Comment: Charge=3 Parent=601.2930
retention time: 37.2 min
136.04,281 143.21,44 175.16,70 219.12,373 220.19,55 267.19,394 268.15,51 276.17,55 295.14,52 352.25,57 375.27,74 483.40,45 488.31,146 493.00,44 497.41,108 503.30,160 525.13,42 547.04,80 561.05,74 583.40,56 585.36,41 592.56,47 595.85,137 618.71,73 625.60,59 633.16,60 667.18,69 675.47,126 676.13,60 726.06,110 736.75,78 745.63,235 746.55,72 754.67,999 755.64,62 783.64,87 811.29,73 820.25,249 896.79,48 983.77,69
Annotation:
y1: 175.16
y2: 276.17
y3: 375.27
y4: 488.31
y7: 783.64
y10++: 561.05
y12++: 675.47
y13++: 726.06
y14++: 754.67
y14+++: 503.30
y15++: 820.25
b2: 295.14
b3: 352.25
y9-H2O++: 483.40
y14-H2O++: 745.63
y14-H2O+++: 497.41
a2: 267.19
immonium Y: 136.04
Interpretation: YMGTNDHSIASHLVTR
P(correct): 0.99
Modifications: none
Elemental formula: C76H120N24O25S
Error: -0.3 ppm
Bonds covered: 10 of 15
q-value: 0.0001
Precursor neutral mass: 1800.857 Da
Order not shown by the fragments: N5-D6, H7-I9, A10-H12

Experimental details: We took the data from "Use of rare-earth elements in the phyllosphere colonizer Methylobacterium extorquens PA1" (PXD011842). This sample is of Methylorubrum extorquens PA1 origin. Conditions of this sample: strain: PA1; material: bacterial cells. The digest was prepared with trypsin. Mass spectrometer Orbitrap Fusion, fragmentation HCD. Fragments were measured at unit resolution, so match them within 0.5 m/z.